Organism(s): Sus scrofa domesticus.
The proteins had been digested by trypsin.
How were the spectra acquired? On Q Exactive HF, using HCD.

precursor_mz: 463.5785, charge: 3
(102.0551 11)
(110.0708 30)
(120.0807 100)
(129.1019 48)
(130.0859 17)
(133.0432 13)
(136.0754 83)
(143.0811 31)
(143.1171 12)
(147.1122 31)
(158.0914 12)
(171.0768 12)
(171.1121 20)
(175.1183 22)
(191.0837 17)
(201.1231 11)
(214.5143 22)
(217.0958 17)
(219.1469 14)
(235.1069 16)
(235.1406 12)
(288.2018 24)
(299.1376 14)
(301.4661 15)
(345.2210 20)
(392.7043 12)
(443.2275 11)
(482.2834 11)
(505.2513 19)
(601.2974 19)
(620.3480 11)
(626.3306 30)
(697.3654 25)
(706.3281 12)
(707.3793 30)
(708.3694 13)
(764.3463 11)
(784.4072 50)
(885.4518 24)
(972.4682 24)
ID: IGVFSTSAGSHLGR
Confidence in the match: confident
Lower-ranked matches: none
Mods: none; Theoretical neutral mass: 1387.7208 Da; Share of listed intensity explained: 49%; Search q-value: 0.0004; Protein's organism: Sus scrofa; Observed mass: 1387.714 Da
Labelled peaks:
(102.0551 11) "?"
(110.0708 30) "H immonium"
(120.0807 100) "F immonium"
(129.1019 48) "?"
(130.0859 17) "?"
(133.0432 13) "?"
(136.0754 83) "?"
(143.0811 31) "?"
(143.1171 12) "a2"
(147.1122 31) "?"
(158.0914 12) "y1-NH3"
(171.0768 12) "?"
(171.1121 20) "b2"
(175.1183 22) "y1"
(191.0837 17) "?"
(201.1231 11) "?"
(214.5143 22) "?"
(217.0958 17) "FS-H2O internal"
(219.1469 14) "?"
(235.1069 16) "FS internal"
(235.1406 12) "?"
(288.2018 24) "?"
(299.1376 14) "?"
(301.4661 15) "?"
(345.2210 20) "y3"
(392.7043 12) "y8++"
(443.2275 11) "y9++"
(482.2834 11) "y4"
(505.2513 19) "?"
(601.2974 19) "y12-NH3++"
(620.3480 11) "?"
(626.3306 30) "y6"
(697.3654 25) "y7"
(706.3281 12) "?"
(707.3793 30) "?"
(708.3694 13) "?"
(764.3463 11) "?"
(784.4072 50) "y8"
(885.4518 24) "y9"
(972.4682 24) "y10"